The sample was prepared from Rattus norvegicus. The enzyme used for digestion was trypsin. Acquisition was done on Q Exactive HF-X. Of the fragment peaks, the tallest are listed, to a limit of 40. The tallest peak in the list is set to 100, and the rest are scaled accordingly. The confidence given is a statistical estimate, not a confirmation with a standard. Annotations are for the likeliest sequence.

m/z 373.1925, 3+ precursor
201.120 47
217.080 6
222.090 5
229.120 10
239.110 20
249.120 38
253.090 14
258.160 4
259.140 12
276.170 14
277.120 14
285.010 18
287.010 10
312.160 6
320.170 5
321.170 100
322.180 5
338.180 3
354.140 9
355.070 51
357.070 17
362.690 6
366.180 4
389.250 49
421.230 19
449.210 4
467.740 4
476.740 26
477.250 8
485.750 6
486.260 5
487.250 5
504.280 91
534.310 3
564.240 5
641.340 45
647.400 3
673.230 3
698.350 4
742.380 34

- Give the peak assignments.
  internal-EV 229.120, a2 249.120, y2-18 258.160, y2-17 259.140, y2 276.170, b2 277.120, internal-VTH-18 320.170, y5^2 321.170, internal-VTH 338.180, internal-THD 354.140, y6-18^2 362.690, internal-HDI 366.180, y3 389.250, y7^2 421.230, y8-18^2 476.740, y8^2 485.750, y4-18 486.260, y4-17 487.250, y4 504.280, y5 641.340, y6 742.380

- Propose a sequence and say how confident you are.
  * FEVTHDITR (confidence 99%)

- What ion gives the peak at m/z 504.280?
  Peak m/z 504.280 -> y4: the last 4 residues (DITR), charge 1+.

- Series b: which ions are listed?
  b2.

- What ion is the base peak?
  m/z 321.170 = y5^2; the last 5 residues (HDITR), charge 2+.